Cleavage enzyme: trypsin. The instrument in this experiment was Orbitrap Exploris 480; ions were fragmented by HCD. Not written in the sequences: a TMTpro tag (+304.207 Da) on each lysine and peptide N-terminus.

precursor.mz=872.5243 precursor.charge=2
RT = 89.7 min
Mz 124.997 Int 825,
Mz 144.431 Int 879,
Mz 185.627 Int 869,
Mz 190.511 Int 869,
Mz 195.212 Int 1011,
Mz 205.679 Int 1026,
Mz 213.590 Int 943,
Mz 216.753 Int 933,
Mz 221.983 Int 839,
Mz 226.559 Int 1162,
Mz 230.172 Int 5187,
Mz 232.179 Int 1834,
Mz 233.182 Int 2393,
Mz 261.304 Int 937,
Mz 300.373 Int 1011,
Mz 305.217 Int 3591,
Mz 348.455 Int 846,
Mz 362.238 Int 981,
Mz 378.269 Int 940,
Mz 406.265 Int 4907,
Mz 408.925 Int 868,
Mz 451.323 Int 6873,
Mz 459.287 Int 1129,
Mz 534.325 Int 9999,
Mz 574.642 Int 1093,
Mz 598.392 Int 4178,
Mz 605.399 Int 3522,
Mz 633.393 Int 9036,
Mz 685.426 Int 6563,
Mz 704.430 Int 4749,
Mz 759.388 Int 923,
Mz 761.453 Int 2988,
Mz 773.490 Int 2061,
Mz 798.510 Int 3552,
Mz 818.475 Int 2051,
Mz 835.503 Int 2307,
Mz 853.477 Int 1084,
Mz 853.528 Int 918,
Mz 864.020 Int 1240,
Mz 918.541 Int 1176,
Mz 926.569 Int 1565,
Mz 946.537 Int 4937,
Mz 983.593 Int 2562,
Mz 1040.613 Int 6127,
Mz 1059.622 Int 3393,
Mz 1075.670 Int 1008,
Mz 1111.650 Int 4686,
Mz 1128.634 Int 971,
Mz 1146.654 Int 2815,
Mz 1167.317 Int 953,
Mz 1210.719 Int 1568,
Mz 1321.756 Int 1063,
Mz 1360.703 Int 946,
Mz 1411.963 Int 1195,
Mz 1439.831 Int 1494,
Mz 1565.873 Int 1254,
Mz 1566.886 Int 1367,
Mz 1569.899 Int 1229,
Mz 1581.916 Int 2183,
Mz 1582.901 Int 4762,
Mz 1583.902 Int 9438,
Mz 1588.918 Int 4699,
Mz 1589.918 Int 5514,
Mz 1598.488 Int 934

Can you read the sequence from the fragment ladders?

Precursor: m/z 872.5243; charge: 2+; neutral mass: 1743.034 Da.

y ladder, starting at 19.018 for water plus a proton, read from the C-terminus:
y1 451.323: +432.305 = K(+304.21)
y2 598.392: +147.069 = F
y3 685.426: +87.034 = S
y4 798.510: +113.084 = L/I
y5 926.569: +128.059 = Q
y6 983.593: +57.024 = G
y7 1040.613: +57.020 = G
y8 1111.650: +71.037 = A
y9 1210.719: +99.069 = V
From the last y ion to the whole peptide (MH+): 533.32 = a gap consistent with Q + T, after taking off the terminal +304.21

From the N-terminus, the b series, with one proton (1.007) as its origin:
b1 406.265: +405.258 = T with the terminal +304.21
b2 534.325: +128.060 = Q
b3 633.393: +99.068 = V
b4 704.430: +71.037 = A
b5 761.453: +57.023 = G
b6 818.475: +57.022 = G
b7 946.537: +128.062 = Q
b8 1059.622: +113.085 = L/I
b9 1146.654: +87.032 = S
The gap from the last b ion to the whole peptide (MH+, less water) is 579.38, which corresponds to a gap consistent with F + K(+304.21)

matched_peptide = TQVAGGQLSFK; calculated_mass = 1743.018 Da. Note that the steps do not separate L from I.

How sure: high
Identified fragments: y1 (451.32), y2 (598.39), y3 (685.43), y4 (798.51), y5 (926.57), y6 (983.59), y7 (1040.61), y8 (1111.65), y9 (1210.72), b1 (406.27), b2 (534.33), b3 (633.39), b4 (704.43), b5 (761.45), b6 (818.48), b7 (946.54), b8 (1059.62), b9 (1146.65), y10-NH3 (1321.76), b9-H2O (1128.63), a1 (378.27), a3 (605.40), a7 (918.54), tag ion (305.22)